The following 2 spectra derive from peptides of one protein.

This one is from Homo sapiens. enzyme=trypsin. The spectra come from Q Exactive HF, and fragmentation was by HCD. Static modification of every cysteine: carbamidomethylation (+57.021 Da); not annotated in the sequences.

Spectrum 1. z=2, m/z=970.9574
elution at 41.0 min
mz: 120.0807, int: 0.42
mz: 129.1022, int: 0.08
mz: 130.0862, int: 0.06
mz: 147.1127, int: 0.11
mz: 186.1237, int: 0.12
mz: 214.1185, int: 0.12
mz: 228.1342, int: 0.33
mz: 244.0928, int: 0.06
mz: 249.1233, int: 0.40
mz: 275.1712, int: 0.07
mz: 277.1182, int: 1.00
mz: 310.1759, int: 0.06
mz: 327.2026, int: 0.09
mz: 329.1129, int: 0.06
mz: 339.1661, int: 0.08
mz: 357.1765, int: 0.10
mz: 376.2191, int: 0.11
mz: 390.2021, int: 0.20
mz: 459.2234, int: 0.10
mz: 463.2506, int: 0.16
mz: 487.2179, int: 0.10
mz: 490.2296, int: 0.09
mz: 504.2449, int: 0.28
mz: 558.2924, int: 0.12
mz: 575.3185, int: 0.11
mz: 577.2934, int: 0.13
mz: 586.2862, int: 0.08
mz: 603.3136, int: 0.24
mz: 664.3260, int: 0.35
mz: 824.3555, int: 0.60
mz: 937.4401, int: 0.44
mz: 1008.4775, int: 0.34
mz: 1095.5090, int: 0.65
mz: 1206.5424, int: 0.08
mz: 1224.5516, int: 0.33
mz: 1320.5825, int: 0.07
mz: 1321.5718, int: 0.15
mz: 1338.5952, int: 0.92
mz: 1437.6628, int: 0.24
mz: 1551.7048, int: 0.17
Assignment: FELNVNESALCSNSTQK - 0.99
Annotated peaks: 120.0807 -> F immonium; 129.1022 -> y1-H2O; 130.0862 -> y1-NH3; 147.1127 -> y1; 186.1237 -> internal NV-CO; 214.1185 -> internal NV; 228.1342 -> internal LN; 244.0928 -> internal NE; 249.1233 -> a2; 275.1712 -> y2; 277.1182 -> b2; 327.2026 -> internal LNV; 339.1661 -> internal ELN-H2O; 357.1765 -> internal ELN; 376.2191 -> y3; 390.2021 -> b3; 463.2506 -> y4; 487.2179 -> b4-NH3; 504.2449 -> b4; 575.3185 -> a5; 577.2934 -> y5; 586.2862 -> b5-NH3; 603.3136 -> b5; 664.3260 -> y6; 824.3555 -> y7; 937.4401 -> y8; 1008.4775 -> y9; 1095.5090 -> y10; 1206.5424 -> y11-H2O; 1224.5516 -> y11; 1320.5825 -> y12-H2O; 1321.5718 -> y12-NH3; 1338.5952 -> y12; 1437.6628 -> y13; 1551.7048 -> y14

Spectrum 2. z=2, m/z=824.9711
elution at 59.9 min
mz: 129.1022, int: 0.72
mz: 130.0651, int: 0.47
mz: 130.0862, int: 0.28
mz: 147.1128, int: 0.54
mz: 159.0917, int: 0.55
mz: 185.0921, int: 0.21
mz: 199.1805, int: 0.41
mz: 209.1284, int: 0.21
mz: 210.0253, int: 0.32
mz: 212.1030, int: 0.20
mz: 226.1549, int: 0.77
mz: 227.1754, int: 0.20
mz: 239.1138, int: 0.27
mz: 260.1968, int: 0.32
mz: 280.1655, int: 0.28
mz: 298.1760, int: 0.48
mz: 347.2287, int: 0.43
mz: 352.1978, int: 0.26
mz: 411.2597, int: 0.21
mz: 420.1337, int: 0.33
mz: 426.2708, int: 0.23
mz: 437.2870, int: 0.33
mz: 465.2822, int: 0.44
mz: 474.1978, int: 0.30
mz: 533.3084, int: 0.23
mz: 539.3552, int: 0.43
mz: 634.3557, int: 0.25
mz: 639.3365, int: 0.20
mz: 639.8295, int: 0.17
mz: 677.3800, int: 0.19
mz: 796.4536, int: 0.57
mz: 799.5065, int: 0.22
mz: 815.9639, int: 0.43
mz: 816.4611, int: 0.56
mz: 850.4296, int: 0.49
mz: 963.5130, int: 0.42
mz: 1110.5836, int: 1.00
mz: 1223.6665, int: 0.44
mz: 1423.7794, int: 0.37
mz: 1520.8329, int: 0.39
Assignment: KPSLIFLSETWSLK - 0.99
Annotated peaks: 129.1022 -> y1-H2O; 130.0862 -> y1-NH3; 147.1128 -> y1; 159.0917 -> W immonium; 185.0921 -> internal PS; 199.1805 -> internal LI-CO; 209.1284 -> b2-NH3; 226.1549 -> b2; 227.1754 -> internal LI; 260.1968 -> y2; 280.1655 -> internal PSL-H2O; 298.1760 -> internal PSL; 347.2287 -> y3; 411.2597 -> internal PSLI; 426.2708 -> b4; 533.3084 -> y4; 539.3552 -> b5; 634.3557 -> y5; 799.5065 -> b7; 815.9639 -> parent-H2O++; 816.4611 -> parent-NH3++; 850.4296 -> y7; 963.5130 -> y8; 1110.5836 -> y9; 1223.6665 -> y10; 1423.7794 -> y12; 1520.8329 -> y13

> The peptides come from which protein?
NACHT, LRR and PYD domains-containing protein 11 (NLRP11, P59045).

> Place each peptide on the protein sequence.
FELNVNESALCSNSTQK (236-252), KPSLIFLSETWSLK (973-986).

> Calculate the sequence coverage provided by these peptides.
Covered residues: 31/1033 (3%).